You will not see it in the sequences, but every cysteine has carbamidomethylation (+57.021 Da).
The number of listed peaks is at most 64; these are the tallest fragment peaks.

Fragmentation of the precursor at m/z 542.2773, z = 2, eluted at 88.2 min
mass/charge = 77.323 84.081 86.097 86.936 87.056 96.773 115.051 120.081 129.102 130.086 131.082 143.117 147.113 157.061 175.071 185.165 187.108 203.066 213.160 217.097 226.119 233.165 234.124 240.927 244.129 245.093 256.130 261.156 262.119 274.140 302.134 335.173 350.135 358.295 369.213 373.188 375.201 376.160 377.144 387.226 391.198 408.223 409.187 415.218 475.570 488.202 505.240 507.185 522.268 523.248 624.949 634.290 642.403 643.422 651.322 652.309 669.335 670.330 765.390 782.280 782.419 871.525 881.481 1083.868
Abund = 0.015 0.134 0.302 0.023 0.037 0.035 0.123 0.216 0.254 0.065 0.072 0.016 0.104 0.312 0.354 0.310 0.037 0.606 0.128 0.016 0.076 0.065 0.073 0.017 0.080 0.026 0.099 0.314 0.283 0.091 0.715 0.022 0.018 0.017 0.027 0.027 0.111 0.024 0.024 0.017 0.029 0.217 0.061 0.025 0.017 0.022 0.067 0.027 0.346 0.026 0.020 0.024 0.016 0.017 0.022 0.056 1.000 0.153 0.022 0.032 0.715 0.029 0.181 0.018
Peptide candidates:
  SDVLFNFNK, high, 99%
Modifications: none | Chemical formula: C50H74N12O15 | Monoisotopic mass: 1082.5397 Da | Error: +0.4 ppm | Matched intensity: 83% | Backbone bonds with an ion: 7 of 8 | Protein match: Outer membrane protein A (ompA, P0A911) | Order taken from the database: S1-D2
Marked peaks: y1 at 147.113; y2 at 261.156; y3 at 408.223; y4 at 522.268; y5 at 669.335; y5(2+) at 335.173; y6 at 782.419; y7 at 881.481; b2 at 203.066; b3 at 302.134; b4 at 415.218; y1-18 at 129.102; y1-17 at 130.086; y2-17 at 244.129; y3-17 at 391.198; y4-17 at 505.240; y5-17 at 652.309; y6-17 at 765.390; a2 at 175.071; a3 at 274.140; a4 at 387.226; int VL-28 at 185.165; int VL at 213.160; int FN-28 at 234.124; int FN at 262.119; int LFN at 375.201; int NFN at 376.160; int FNF at 409.187; imm K-17 at 84.081; imm L/I at 86.097; imm N at 87.056; imm F at 120.081

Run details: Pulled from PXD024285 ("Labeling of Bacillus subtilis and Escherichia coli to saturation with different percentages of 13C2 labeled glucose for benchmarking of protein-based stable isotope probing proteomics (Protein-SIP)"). The study covers Escherichia coli and Bacillus subtilis subsp. subtilis 6051-HGW. Cell pellets lysed in SDS/DTT buffer at 95 °C, FASP tryptic digestion; 400-800 ng peptides on C18 precolumn and 50 cm PepMap C18 column, 140 min gradient, Q Exactive Plus, MS1 resolution 70,000, data-dependent MS/MS. Experimental condition: strain: K12; material: cells; medium: M9 minimal medium with glucose; treatment: glucose-2-13C labeling; dose: 0% 13C2 glucose (natural abundance). The sample was digested using trypsin. Spectra were recorded on Q Exactive Plus using HCD fragmentation.